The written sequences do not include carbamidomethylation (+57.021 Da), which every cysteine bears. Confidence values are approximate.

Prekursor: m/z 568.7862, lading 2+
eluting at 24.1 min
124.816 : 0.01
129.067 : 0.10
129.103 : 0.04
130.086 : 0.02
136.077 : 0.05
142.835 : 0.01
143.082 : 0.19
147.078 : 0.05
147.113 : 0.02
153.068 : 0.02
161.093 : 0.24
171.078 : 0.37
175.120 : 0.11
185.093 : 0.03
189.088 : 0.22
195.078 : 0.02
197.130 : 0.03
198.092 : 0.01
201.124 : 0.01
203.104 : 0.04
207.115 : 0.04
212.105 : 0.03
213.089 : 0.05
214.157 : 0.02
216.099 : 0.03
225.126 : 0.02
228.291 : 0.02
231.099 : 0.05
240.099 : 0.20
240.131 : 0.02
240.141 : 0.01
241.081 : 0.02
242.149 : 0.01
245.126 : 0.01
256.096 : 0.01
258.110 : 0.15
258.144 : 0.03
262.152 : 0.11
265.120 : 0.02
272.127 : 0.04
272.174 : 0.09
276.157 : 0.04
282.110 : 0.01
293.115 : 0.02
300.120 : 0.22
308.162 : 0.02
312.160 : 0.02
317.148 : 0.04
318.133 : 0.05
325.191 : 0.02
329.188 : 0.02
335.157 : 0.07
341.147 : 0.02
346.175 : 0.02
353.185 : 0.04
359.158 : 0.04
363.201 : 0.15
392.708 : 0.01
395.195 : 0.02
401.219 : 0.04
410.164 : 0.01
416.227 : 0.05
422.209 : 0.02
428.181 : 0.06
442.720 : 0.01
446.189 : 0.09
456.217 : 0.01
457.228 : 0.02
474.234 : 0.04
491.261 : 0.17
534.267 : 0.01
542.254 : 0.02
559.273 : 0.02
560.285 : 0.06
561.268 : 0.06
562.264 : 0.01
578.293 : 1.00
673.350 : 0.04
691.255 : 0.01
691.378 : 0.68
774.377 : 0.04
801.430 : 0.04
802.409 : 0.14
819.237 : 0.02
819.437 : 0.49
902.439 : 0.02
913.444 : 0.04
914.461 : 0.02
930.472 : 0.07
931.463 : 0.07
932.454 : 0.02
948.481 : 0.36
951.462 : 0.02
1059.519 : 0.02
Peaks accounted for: 175.12 y1 +R, 262.15 y2 +S, 363.20 y3 +T, 491.26 y4 +Q, 578.29 y5 +S, 691.38 y6 +L, 819.44 y7 +Q, 948.48 y8 +E, 189.09 b2 +ST, 318.13 b3 +E, 446.19 b4 +Q, 559.27 b5 +L, 245.13 y2-NH3, 346.18 y3-NH3, 474.23 y4-NH3, 560.29 y5-H2O, 561.27 y5-NH3, 801.43 y7-H2O, 802.41 y7-NH3, 401.22 y7-H2O++, 930.47 y8-H2O, 931.46 y8-NH3, 171.08 b2-H2O, 300.12 b3-H2O, 428.18 b4-H2O, 542.25 b5-NH3, 161.09 a2, 201.12 internal-LS, 203.10 internal-TE-CO, 213.09 internal-TE-H2O, 216.10 internal-SQ, 231.10 internal-TE, 240.10 internal-EQ-H2O, 258.11 internal-EQ, 317.15 internal-SQT, 341.15 internal-TEQ-H2O, 359.16 internal-TEQ
Rank 1: STEQLSQTSR, 0.99
Modified residues: none
Calculated monoisotopic mass: 1135.5469 Da
Intensity explained: 77%
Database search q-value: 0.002
Precursor neutral mass: 1135.558 Da
Cleavage: one end was not made by the enzyme
Order not shown by the fragments: S1-T2

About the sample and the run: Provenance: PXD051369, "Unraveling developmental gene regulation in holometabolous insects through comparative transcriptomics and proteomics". This one is from Bombyx mori. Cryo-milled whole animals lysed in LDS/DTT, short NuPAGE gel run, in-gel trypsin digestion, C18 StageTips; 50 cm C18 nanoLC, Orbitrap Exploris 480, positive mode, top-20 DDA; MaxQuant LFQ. The digesting enzyme was trypsin. Instrument used: Orbitrap Exploris 480. Fragmentation used: HCD.